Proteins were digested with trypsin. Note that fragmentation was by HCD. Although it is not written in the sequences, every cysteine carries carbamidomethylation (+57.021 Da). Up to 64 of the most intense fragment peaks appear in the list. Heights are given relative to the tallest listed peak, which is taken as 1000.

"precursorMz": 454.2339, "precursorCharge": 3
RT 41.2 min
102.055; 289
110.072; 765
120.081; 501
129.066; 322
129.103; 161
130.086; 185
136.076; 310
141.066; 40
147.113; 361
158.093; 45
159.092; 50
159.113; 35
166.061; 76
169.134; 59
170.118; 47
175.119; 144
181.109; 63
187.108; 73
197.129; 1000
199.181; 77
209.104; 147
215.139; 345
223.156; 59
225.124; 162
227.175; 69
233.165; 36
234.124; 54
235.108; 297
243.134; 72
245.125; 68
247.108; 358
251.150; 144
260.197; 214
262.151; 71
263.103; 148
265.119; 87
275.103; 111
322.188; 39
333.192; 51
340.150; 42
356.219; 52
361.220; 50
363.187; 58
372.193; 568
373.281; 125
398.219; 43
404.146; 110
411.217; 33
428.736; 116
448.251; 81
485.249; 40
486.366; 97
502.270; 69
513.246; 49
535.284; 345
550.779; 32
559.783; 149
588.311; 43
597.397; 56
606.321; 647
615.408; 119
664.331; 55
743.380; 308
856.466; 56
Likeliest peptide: EIDFLHASSVSR 99%
Modifications: none
Monoisotopic mass: 1359.6783 Da
Error: +1.2 ppm
Backbone bonds with an ion: 11 of 11
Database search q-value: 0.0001
Stretches of unproven order: none
Assignments: 175.119 y1, 262.151 y2, 361.220 y3, 448.251 y4, 535.284 y5, 606.321 y6, 743.380 y7, 372.193 y7(2+), 856.466 y8, 428.736 y8(2+), 502.270 y9(2+), 559.783 y10(2+), 411.217 y11(3+), 243.134 b2, 158.093 y1-NH3, 245.125 y2-NH3, 588.311 y6-H2O, 363.187 y7-H2O(2+), 550.779 y10-H2O(2+), 225.124 b2-H2O, 340.150 b3-H2O, 102.055 a1, 215.139 a2, 159.113 int. SV-CO, 181.109 int. HA-CO, 187.108 int. SV, 209.104 int. HA, 223.156 int. LH-CO, 235.108 int. DF-CO, 251.150 int. LH, 263.103 int. DF, 322.188 int. LHA, 398.219 int. FLH, 513.246 int. DFLH, 110.072 immonium H, 120.081 immonium F